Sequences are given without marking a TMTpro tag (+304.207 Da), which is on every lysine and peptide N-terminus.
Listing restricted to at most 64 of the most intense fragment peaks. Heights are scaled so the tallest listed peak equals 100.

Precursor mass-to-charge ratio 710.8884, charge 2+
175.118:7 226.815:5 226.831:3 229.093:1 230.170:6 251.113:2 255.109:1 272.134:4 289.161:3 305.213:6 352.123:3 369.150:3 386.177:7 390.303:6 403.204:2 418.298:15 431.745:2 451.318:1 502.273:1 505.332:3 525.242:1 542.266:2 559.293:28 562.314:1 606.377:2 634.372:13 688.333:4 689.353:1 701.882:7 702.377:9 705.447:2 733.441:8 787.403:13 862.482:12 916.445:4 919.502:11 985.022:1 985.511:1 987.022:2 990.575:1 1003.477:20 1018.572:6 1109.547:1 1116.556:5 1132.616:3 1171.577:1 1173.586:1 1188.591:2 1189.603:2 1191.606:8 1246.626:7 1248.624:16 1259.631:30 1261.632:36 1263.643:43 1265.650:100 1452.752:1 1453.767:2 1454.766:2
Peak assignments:
175.12: y_1
289.16: y_2
403.20: y_3
502.27: y_4
559.29: y_5
688.33: y_6
787.40: y_7
916.45: y_8
1003.48: y_9
418.30: b_1
505.33: b_2
634.37: b_3
733.44: b_4
862.48: b_5
919.50: b_6
1018.57: b_7
1132.62: b_8
272.13: y_2-NH3
386.18: y_3-NH3
542.27: y_5-NH3
390.30: a_1
606.38: a_3
705.45: a_4
990.58: a_7
701.88: precursor-H2O 2+
702.38: precursor-NH3 2+
305.21: tag ion
Top hit: LSEVEGVNNR, 99%
Modifications: only the fixed ones | Molecular formula: C53[13C]7H102N16[15N]2O21 | Monoisotopic mass: 1419.7642 Da | Measured neutral mass: 1419.762 Da | Stretches of unproven order: none

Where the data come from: The proteins were cleaved with trypsin. The mass spectrometer used for acquisition was Orbitrap Fusion Lumos.